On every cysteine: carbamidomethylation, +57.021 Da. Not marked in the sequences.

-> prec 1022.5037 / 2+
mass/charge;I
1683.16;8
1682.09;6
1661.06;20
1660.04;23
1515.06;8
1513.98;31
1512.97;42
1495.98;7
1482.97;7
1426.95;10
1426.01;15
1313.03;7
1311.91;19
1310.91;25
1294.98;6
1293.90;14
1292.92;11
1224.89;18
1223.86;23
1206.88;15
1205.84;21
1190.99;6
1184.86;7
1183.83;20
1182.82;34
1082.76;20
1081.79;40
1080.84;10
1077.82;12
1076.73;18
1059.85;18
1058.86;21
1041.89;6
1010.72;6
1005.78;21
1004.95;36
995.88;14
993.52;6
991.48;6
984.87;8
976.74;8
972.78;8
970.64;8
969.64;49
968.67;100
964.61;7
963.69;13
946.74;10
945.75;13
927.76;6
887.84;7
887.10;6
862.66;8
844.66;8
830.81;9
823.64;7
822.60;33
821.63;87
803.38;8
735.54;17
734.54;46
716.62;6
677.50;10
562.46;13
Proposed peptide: TGLLFSDQTLFSGDQASTR
Assignment confidence: almost certain
Close rivals: none
Mods: none
Precursor error: +1.0 ppm
Intensity explained: 79%
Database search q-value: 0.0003
Protein: Peroxidase (SELMODRAFT_102433, D8RVY2)
Location: 252-270
Measured neutral mass: 2042.993 Da
Stretches of unproven order: T1-L3, D7-Q8, Q15-A16, S17-R19
Fragment annotation:
562.46	y5
677.50	y6
734.54	y7
735.54	y7 isotope
821.63	y8
822.60	y8 isotope
830.81	y15++
844.66	b8-H2O
862.66	b8
887.10	y16++
945.75	b9-H2O
946.74	b9-H2O isotope
963.69	b9
964.61	b9 isotope
968.67	y9
969.64	y9 isotope
1058.86	b10-H2O
1059.85	b10-H2O isotope
1076.73	b10
1077.82	b10 isotope
1081.79	y10
1082.76	y10 isotope
1182.82	y11
1183.83	y11 isotope
1205.84	b11-H2O
1223.86	b11
1224.89	b11 isotope
1292.92	b12-H2O
1293.90	b12-NH3
1294.98	b12-NH3 isotope
1310.91	y12 or b12
1426.01	y13
1426.95	y13 isotope
1482.97	b14
1495.98	y14-NH3
1512.97	y14
1513.98	y14 isotope
1660.04	y15
1661.06	y15 isotope
1682.09	b16
1683.16	b16 isotope

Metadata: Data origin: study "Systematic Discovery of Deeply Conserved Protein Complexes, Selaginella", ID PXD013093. The biological material was derived from Selaginella moellendorffii. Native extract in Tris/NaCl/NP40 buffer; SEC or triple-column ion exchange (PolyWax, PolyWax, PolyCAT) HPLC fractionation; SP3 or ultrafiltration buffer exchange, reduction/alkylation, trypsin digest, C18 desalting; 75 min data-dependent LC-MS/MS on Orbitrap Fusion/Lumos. Recorded for this sample: run type: fraction series; material: green tissue; extract: native protein extract, size exclusion chromatography; fraction: SEC fraction 30. The protease here was trypsin. What were the spectra measured on? Orbitrap Fusion Lumos. Fragment masses are of low resolution, good to about 0.5 m/z.